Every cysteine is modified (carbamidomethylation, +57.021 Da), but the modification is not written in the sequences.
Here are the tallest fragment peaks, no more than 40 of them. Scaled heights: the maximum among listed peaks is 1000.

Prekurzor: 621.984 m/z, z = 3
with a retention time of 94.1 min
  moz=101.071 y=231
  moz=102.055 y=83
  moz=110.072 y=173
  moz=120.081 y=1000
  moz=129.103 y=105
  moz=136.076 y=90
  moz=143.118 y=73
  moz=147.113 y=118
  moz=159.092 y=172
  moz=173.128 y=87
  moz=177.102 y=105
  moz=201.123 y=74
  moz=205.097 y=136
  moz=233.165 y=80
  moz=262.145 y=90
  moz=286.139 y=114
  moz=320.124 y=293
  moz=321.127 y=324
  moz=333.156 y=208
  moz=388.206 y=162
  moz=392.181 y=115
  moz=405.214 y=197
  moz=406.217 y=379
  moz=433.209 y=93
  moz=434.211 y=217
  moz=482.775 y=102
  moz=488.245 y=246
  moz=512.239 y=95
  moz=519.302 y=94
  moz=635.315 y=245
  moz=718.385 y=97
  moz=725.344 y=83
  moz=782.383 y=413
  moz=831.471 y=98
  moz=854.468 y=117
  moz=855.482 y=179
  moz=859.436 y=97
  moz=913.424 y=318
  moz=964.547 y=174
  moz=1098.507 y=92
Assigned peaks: {"y1": 147.11, "y2": 262.15, "y8": 964.55, "y8++": 482.78, "b2": 205.10, "b15++": 859.44, "y1-H2O": 129.10, "a2": 177.10, "imm(E)": 102.06, "imm(H)": 110.07, "imm(F)": 120.08, "imm(W)": 159.09}
What it could be:
  FGWDTHGVPIEHIIDK: 90%
Formula: C87H126N22O24
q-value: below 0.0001
Observed mass: 1862.930 Da
Residues the ladder does not order: F1-G2, W3-V8, P9-I14

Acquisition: Digested with trypsin. Fragmentation method: HCD.